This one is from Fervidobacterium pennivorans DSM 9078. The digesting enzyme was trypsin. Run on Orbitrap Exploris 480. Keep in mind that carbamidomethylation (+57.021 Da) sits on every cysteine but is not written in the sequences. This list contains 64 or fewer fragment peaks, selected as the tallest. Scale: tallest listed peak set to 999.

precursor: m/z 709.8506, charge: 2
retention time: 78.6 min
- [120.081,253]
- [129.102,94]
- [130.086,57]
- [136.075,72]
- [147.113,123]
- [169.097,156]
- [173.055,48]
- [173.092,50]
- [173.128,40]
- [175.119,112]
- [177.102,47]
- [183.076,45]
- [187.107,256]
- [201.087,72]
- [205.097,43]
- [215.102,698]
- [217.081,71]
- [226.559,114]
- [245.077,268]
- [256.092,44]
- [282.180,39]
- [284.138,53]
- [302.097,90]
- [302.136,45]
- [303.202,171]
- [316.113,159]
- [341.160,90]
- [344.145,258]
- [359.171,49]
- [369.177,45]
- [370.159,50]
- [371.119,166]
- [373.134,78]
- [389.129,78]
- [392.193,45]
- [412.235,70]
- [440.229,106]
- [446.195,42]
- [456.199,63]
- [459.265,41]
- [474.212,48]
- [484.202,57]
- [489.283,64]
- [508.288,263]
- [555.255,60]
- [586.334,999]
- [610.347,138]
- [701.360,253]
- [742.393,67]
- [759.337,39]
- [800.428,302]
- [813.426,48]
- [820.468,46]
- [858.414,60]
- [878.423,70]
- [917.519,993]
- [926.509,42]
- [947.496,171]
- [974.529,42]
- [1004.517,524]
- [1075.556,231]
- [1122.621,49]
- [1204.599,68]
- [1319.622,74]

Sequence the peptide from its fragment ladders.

A precursor at m/z 709.8506 with charge 2+ means a neutral mass of 1417.687 Da.

The y ions, taken from the C-terminus, build up from water plus a proton (19.018):
y1 147.113: +128.095 = K
y 303.202: +156.089 = perhaps R, or G + V (order unknown)
y 489.283: +186.081 = W
y 586.334: +97.051 = P
y 701.360: +115.026 = D
y 800.428: +99.068 = V
y 947.496: +147.068 = F
y 1004.517: +57.021 = G
y 1075.556: +71.039 = A
y 1204.599: +129.043 = E
y 1319.622: +115.023 = D
Going from the last y ion to the whole peptide (MH+): 99.07 = V

b ladder, read from the N-terminal end, beginning with a proton (1.007):
b2 215.102: +214.095 = perhaps D + V (order unknown)
b3 344.145: +129.043 = E

Combined: VDEAGFVDPW[gap 156.089]K. These steps give only the mass of each gap.

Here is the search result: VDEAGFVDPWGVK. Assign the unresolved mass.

Gap 156.089 -> GV (156.090)
Total: 1417.688 Da calculated, 1417.687 Da from the precursor.

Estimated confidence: 0.99
Peak labels: 120.081 F immonium | 129.102 y(1)-18 | 130.086 y(1)-17 | 147.113 y(1) | 173.092 internal EA-28 | 177.102 internal GF-28 | 183.076 internal EA-18 | 187.107 a(2) | 201.087 internal EA | 205.097 internal GF | 215.102 b(2) | 217.081 internal DE-28 | 245.077 internal DE | 284.138 internal PW | 303.202 y(3) | 316.113 internal DEA | 341.160 internal PWG | 344.145 b(3) | 373.134 internal DEAG | 440.229 internal PWGV | 489.283 y(4) | 586.334 y(5) | 701.360 y(6) | 800.428 y(7) | 947.496 y(8) | 1004.517 y(9) | 1075.556 y(10) | 1204.599 y(11) | 1319.622 y(12)